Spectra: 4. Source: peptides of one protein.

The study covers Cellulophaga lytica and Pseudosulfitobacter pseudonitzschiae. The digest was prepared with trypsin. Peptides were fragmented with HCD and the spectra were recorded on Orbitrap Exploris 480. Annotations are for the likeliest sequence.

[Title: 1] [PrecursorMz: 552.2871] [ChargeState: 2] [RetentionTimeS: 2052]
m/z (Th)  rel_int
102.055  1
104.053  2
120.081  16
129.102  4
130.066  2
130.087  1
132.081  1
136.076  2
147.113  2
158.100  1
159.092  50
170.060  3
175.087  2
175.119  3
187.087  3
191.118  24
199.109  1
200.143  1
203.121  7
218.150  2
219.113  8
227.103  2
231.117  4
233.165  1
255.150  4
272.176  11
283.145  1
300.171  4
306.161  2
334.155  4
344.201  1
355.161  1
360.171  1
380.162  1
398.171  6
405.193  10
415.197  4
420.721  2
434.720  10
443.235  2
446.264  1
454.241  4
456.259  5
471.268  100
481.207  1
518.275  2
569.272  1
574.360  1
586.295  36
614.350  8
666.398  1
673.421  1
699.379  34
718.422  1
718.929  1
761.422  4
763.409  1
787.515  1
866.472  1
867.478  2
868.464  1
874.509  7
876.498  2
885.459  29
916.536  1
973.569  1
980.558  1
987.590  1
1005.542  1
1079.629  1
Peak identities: 120.081 immonium F, 159.092 immonium W, 175.119 y1, 191.118 a2, 219.113 b2, 272.176 internal WL-CO, 300.171 internal WL, 306.161 internal FW-CO, 334.155 internal FW, 405.193 b3, 415.197 internal WLD, 434.720 y7-NH3++, 443.235 y7++, 454.241 y4-NH3, 471.268 y4, 518.275 b4, 569.272 y5-NH3, 586.295 y5, 699.379 y6, 885.459 y7
Top hit: AFWLDPAQR
Confidence in the match: firm
Looks chimeric with: RLADPLAELVKIDAK, 3+, precursor 551.33. Ions: 147.113 y1, 218.150 y2, 446.264 y4, 456.259 b4, 574.360 y5, 666.398 b6, 673.421 y6, 866.472 b8

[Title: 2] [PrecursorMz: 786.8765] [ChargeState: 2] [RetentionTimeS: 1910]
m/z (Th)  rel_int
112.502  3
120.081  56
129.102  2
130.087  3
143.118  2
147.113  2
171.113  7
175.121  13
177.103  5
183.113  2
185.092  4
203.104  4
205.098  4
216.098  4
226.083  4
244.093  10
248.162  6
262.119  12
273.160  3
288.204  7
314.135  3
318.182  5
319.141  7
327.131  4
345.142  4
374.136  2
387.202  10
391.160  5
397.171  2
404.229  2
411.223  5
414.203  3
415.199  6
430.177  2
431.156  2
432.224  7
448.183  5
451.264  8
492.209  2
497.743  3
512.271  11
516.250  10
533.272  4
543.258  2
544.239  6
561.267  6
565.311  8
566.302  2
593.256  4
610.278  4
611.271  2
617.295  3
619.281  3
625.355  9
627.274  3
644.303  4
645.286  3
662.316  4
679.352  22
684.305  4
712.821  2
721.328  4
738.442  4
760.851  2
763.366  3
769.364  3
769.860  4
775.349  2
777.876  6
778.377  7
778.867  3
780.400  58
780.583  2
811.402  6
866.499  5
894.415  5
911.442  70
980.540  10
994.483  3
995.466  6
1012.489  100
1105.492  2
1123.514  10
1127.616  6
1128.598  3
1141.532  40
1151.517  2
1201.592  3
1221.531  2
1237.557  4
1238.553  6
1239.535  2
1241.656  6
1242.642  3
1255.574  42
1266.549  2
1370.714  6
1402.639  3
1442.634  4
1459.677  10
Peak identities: 120.081 immonium F, 143.118 a2, 171.113 b2, 175.121 y1, 177.103 internal GF-CO, 205.098 internal GF, 216.098 internal TN, 226.083 internal NE-H2O, 244.093 internal NE, 262.119 internal FN, 288.204 y2, 318.182 b3, 319.141 internal GFN, 327.131 internal NET-H2O, 345.142 internal NET, 391.160 internal FNE, 404.229 a4, 415.199 b4-NH3, 432.224 b4, 448.183 internal GFNE, 451.264 y3, 492.209 internal FNET, 497.743 y8-H2O++, 533.272 a5, 543.258 b5-H2O, 544.239 b5-NH3, 561.267 b5, 565.311 y4, 619.281 y10-H2O++, 644.303 b6-H2O, 645.286 b6-NH3, 662.316 b6, 679.352 y5, 721.328 y12-H2O++, 763.366 y6-NH3, 775.349 b7-H2O, 777.876 p-H2O++, 778.377 p-H2O++ M+1, 780.400 y6, 911.442 y7, 994.483 y8-H2O, 995.466 y8-NH3, 1012.489 y8, 1123.514 y9-H2O, 1141.532 y9, 1237.557 y10-H2O, 1238.553 y10-NH3, 1255.574 y10, 1402.639 y11, 1442.634 y12-NH3, 1459.677 y12
Top hit: LGFNETMTNNYLR
Confidence in the match: firm

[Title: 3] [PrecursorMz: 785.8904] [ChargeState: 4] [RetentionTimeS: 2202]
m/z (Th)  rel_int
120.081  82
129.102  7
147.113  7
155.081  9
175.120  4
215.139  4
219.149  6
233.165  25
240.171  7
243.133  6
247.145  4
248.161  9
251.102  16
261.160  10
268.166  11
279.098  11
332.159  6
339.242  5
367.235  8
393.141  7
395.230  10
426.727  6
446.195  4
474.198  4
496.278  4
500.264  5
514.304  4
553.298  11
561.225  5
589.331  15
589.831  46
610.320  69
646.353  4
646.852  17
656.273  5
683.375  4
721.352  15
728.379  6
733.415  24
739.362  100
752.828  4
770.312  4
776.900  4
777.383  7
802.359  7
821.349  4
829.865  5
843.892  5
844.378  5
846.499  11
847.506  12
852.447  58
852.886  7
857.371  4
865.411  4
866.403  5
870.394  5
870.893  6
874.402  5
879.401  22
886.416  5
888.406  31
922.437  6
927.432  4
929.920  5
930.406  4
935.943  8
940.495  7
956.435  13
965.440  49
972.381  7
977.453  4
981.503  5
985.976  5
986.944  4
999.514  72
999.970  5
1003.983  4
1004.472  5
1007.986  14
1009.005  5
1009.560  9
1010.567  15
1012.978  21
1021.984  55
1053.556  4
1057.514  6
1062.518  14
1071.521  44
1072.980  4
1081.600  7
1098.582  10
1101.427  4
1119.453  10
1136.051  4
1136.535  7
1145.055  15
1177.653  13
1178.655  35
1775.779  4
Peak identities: 120.081 immonium F, 129.102 y1-H2O, 147.113 y1, 155.081 internal PG, 215.139 internal IE-CO, 219.149 internal VF-CO, 233.165 internal FI-CO, 243.133 internal IE, 247.145 internal VF, 248.161 y2, 261.160 internal FI, 268.166 internal PGL, 367.235 internal PGLV, 395.230 y3, 426.727 y8++, 496.278 y4, 500.264 y9++, 514.304 internal PGLVF, 553.298 y5, 610.320 y6, 656.273 b6, 683.375 y13++, 721.352 y7-H2O, 739.362 y7, 752.828 b13++, 802.359 b14++, 844.378 b15-NH3++, 852.447 y8, 852.886 b15++, 879.401 b16-H2O++, 888.406 b16++, 956.435 b18-H2O++, 965.440 b18++, 972.381 b9, 981.503 y9-H2O, 999.514 y9, 1012.978 b19-H2O++, 1021.984 b19++, 1062.518 b20-H2O++, 1071.521 b20++, 1098.582 y10, 1119.453 b10, 1136.051 b21-H2O++, 1136.535 b21-NH3++, 1145.055 b21++
Top hit: EGGFQHNSDFKEQVTAPGLVFIEGGTFTK
Confidence in the match: firm
Looks chimeric with: DYNPAYLPFKWR, 2+, precursor 785.40. Ions: 175.120 y1, 279.098 b2, 393.141 b3, 733.415 y5, 846.499 y6, 1009.560 y7, 1177.653 y9

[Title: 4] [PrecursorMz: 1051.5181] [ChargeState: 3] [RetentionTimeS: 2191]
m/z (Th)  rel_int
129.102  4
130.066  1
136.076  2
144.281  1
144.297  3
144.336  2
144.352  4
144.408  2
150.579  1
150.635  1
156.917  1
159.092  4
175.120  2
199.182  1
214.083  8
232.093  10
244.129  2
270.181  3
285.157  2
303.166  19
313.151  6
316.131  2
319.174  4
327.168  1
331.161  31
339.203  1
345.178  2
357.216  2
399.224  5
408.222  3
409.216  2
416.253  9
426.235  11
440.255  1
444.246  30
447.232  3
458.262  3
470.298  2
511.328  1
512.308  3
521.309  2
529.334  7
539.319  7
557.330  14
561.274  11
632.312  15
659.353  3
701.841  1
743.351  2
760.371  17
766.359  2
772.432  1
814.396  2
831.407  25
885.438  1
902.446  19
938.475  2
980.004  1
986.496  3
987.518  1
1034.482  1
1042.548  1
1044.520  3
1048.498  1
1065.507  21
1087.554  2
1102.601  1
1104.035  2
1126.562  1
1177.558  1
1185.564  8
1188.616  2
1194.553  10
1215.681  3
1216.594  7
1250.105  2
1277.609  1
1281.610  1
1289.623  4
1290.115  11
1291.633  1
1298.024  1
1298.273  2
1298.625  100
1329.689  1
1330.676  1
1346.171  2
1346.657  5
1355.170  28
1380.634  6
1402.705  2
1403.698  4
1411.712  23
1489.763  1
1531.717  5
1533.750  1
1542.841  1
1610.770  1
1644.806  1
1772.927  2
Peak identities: 136.076 immonium Y, 159.092 immonium W, 175.120 y1, 214.083 b3-H2O, 232.093 b3, 244.129 internal SGV, 270.181 internal GVI, 303.166 a4, 313.151 b4-H2O, 316.131 internal EW, 319.174 y3, 331.161 b4, 357.216 internal SGVI, 416.253 a5, 426.235 b5-H2O, 444.246 b5, 447.232 y4, 529.334 a6, 539.319 b6-H2O, 557.330 b6, 561.274 y5, 632.312 y6, 659.353 internal PEYRL, 743.351 y7-NH3, 760.371 y7, 814.396 y8-NH3, 831.407 y8, 902.446 y9, 980.004 b17++, 1044.520 b18++, 1048.498 y10-NH3, 1065.507 y10, 1102.601 b10, 1104.035 y19++, 1185.564 y20++, 1194.553 y11, 1215.681 b11, 1250.105 y21++, 1289.623 y22-H2O++, 1290.115 y22-NH3++, 1298.625 y22++, 1346.657 y23-NH3++, 1355.170 y23++, 1380.634 y12, 1402.705 y24-H2O++, 1411.712 y24++, 1489.763 y26++, 1542.841 b14, 1772.927 b16
Top hit: SSGVILPEYRLPTETEWEYAAQANQGSR
Confidence in the match: firm

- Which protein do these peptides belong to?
  Gliding motility-associated lipoprotein GldJ (Celly_2068, F0REB5, Cellulophaga lytica).

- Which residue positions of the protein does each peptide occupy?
  EGGFQHNSDFKEQVTAPGLVFIEGGTFTK (43-71), LGFNETMTNNYLR (142-154), SSGVILPEYRLPTETEWEYAAQANQGSR (247-274), AFWLDPAQR (509-517).

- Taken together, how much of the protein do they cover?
  79 out of 555 residues (14%).